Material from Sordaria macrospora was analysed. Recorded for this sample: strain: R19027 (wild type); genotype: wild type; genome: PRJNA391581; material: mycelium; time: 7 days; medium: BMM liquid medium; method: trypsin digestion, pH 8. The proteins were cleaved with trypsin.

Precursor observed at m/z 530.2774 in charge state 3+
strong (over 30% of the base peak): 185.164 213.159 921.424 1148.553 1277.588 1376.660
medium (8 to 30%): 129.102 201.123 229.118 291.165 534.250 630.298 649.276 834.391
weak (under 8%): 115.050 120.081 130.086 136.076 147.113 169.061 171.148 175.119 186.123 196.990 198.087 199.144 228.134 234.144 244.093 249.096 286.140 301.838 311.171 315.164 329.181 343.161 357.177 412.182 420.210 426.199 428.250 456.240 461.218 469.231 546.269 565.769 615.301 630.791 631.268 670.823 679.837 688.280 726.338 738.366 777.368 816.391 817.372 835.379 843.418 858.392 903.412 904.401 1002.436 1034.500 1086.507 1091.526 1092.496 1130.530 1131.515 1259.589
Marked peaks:
147.113 → y1 +K
234.144 → y2 +S
291.165 → y3 +G
420.210 → y4 +E
534.250 → y5 +N
649.276 → y6 +D
777.368 → y7 +K
834.391 → y8 +G
921.424 → y9 +S
461.218 → y9 2+
1034.500 → y10 +L
1091.526 → y11 +G
546.269 → y11 2+
1148.553 → y12 +G
1277.588 → y13 +E
1376.660 → y14 +V
738.366 → y15 2+ +V
213.159 → b2 +LV
129.102 → y1-H2O
130.086 → y1-NH3
631.268 → y6-H2O
816.391 → y8-H2O
817.372 → y8-NH3
903.412 → y9-H2O
904.401 → y9-NH3
1130.530 → y12-H2O
1131.515 → y12-NH3
565.769 → y12-H2O 2+
1259.589 → y13-H2O
630.298 → y13-H2O 2+
630.791 → y13-NH3 2+
679.837 → y14-H2O 2+
185.164 → a2
115.050 → int. GG
171.148 → int. VV-CO
186.123 → int. GK
199.144 → int. VV
201.123 → int. LS
228.134 → int. GGL
229.118 → int. VE
244.093 → int. NE
286.140 → int. VEG
315.164 → int. GGLS
343.161 → int. VEGG
357.177 → int. EGGL
Matches:
* LVVEGGLSGKDNEGSK	very high
Mods: none
Molecular formula: C66H113N19O26
Error: -0.0 ppm
Explained intensity: 93%
Species: Sordaria macrospora